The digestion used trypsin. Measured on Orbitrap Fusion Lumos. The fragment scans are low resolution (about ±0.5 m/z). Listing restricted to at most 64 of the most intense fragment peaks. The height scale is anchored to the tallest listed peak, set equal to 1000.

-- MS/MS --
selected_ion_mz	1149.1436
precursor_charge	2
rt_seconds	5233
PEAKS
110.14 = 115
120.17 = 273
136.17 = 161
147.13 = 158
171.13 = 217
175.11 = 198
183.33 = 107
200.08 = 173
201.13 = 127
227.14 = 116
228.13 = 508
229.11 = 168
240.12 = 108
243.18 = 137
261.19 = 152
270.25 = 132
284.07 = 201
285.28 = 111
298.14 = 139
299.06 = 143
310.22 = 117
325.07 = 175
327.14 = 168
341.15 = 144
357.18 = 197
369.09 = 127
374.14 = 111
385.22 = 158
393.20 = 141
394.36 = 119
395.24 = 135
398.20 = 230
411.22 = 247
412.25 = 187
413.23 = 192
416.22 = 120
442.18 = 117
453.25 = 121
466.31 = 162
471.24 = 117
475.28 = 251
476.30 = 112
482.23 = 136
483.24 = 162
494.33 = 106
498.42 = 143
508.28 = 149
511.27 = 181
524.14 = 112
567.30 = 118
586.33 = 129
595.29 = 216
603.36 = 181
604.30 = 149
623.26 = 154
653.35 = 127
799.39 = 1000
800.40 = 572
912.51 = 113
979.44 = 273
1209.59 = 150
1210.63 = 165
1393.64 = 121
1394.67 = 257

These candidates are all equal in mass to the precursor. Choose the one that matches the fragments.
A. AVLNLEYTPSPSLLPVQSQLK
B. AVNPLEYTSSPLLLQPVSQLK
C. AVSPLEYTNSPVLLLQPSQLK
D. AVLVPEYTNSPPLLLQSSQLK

Candidate A. b and y ions matched: 11 for A, 6 for B, 3 for C and 4 for D.

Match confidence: 0.99
Interpreted peaks:
799.39  y7
800.40  y7 isotope
475.28  y4
398.20  b4
171.13  b2
284.07  b3
511.27  b5
603.36  y5
483.24  a5
136.17  Imm-Y
147.13  y1
623.26  b6-NH3
1209.59  y11
243.18  y2-NH3
586.33  y5-NH3
1393.64  y13
912.51  y8
494.33  b5-NH3